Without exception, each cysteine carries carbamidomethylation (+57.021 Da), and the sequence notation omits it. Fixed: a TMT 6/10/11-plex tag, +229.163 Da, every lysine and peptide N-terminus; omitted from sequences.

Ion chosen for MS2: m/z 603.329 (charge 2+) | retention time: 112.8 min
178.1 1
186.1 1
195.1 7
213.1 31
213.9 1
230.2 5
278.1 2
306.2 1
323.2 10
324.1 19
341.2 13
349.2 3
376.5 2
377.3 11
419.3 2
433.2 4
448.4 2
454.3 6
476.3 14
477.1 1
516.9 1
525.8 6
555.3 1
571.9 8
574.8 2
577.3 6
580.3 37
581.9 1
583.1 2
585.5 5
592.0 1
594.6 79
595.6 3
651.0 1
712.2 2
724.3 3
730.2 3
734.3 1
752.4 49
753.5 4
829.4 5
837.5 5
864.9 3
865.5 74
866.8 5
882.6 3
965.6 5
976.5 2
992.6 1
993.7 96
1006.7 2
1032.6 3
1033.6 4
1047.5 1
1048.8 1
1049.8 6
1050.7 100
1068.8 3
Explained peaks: 213.1: y2 +GH, 341.2: y3 +Q, 454.3: y4 +I, 730.2: y6 +EF, 829.4: y7 +V, 377.3: b1 +F, 476.3: b2 +V, 752.4: b4 +EF, 865.5: b5 +I, 993.7: b6 +Q, 1050.7: b7 +G, 195.1: y2-H2O, 323.2: y3-H2O, 324.1: y3-NH3, 976.5: b6-NH3, 1032.6: b7-H2O, 1033.6: b7-NH3, 349.2: a1, 448.4: a2, 837.5: a5, 965.6: a6, 594.6: prec-H2O(2+), 753.5: b4 13C
Proposed sequence: FVEFIQGH [99%]
Mods: only the fixed ones
Molecular formula: C55[13C]4H85N12[15N]O14
Backbone bonds with an ion: 6 of 7
Protein match: NADPH-dependent oxidoreductase (PAPYR_896, A0ABQ8UXJ1)
Position in protein: 188-195
Species: Paratrimastix pyriformis
Precursor neutral mass: 1204.643 Da
Cleavage: one end was not made by the enzyme
Order not shown by the fragments: E3-F4

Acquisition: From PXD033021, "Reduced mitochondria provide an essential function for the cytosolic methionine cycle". Sample origin: Paratrimastix pyriformis. The sample: material: cells; tmt channels: differential centrifugation subcellular fractions (LOPIT). Proteolysis was carried out with trypsin. Which instrument and fragmentation? Orbitrap Fusion and CID. Fragment masses are of low resolution, good to about 0.5 m/z.